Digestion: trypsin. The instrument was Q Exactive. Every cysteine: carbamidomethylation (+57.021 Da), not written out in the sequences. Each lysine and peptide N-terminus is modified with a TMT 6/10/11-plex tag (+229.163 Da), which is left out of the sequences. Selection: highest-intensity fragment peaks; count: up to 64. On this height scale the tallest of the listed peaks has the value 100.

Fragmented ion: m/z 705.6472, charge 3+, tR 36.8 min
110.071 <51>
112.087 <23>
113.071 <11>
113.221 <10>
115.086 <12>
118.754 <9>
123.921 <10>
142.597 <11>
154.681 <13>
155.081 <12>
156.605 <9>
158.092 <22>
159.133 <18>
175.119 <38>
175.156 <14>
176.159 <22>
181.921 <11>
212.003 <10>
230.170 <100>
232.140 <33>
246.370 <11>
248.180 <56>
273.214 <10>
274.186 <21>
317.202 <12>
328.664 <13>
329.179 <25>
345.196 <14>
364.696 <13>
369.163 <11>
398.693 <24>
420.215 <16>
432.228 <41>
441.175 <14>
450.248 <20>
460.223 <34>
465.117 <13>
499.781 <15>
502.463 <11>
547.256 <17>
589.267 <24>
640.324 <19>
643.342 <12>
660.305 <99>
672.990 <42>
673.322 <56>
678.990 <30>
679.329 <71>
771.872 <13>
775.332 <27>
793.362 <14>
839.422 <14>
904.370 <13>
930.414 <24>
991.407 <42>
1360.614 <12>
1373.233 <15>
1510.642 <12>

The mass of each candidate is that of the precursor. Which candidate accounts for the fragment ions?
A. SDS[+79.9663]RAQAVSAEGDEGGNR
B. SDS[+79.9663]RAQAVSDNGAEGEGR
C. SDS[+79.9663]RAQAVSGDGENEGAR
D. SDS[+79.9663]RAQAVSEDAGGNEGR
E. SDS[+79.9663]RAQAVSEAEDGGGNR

SDS[+79.9663]RAQAVSEDAGGNEGR, choice D.

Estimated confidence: 99%
What each peak is: y1 (175.12) | y2 (232.14) | y6 (589.27) | y7 (660.31) | y8 (775.33) | y9 (904.37) | y10 (991.41) | y14 (1360.61) | b1 (317.20) | b2 (432.23) | y1-NH3 (158.09) | y16-H3PO4++ (793.36) | b4-H3PO4++ (329.18) | b4-H2O++ (369.16) | b5-H3PO4++ (364.70) | b11-H3PO4++ (679.33) | b14-H3PO4++ (771.87) | precursor-H3PO4+++ (672.99) | R-NH3 immonium (112.09) | cleaved tag (230.17) | precursor-H3PO4+++ isotope (673.32)